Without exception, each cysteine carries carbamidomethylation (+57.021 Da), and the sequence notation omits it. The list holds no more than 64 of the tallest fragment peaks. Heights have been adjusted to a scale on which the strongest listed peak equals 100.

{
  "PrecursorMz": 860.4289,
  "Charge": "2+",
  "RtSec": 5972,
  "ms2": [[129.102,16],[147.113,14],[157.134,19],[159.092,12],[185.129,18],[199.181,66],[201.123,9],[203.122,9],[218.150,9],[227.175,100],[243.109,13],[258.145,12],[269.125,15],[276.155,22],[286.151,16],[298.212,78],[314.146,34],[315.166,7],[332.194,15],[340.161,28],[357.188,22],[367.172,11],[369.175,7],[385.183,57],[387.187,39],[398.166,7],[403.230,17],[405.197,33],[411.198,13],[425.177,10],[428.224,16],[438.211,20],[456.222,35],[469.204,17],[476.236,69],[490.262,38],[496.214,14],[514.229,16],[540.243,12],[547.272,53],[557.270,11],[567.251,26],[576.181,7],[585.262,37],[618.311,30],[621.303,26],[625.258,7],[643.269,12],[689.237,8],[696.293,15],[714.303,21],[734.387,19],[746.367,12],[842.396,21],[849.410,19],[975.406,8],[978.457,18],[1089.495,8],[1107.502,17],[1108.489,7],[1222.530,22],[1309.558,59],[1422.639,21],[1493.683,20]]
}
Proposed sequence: ILALSDEEDLMSANAK
Match probability: 99%
PTMs: none
Monoisotopic mass: 1718.8397 Da
Explained intensity: 43%
From protein: Type I restriction enzyme endonuclease subunit (hsdR, A0AAI8QI75)
Neutral mass: 1718.843 Da
Peaks accounted for:
m/z 129.102: y1-H2O+
m/z 147.113: y1+
m/z 199.181: a2+
m/z 201.123: y2-NH3+
m/z 218.150: y2+
m/z 227.175: b2+
m/z 298.212: b3+
m/z 315.166: y3-NH3+
m/z 332.194: y3+
m/z 387.187: int. ALSD
m/z 403.230: y4+
m/z 490.262: y5+
m/z 621.303: y6+
m/z 734.387: y7+
m/z 849.410: y8+
m/z 978.457: y9+
m/z 1089.495: y10-H2O+
m/z 1107.502: y10+
m/z 1222.530: y11+
m/z 1309.558: y12+
m/z 1422.639: y13+
m/z 1493.683: y14+

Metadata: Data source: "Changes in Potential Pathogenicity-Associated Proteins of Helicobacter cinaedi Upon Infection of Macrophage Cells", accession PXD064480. The biological material was derived from Helicobacter cinaedi CCUG 18818 = ATCC BAA-847. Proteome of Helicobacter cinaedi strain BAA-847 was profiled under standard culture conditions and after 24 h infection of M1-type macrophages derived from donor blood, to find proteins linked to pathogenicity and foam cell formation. Sample conditions: strain: ATCC BAA-847. The proteins had been digested by trypsin. Acquisition was done on Q Exactive HF.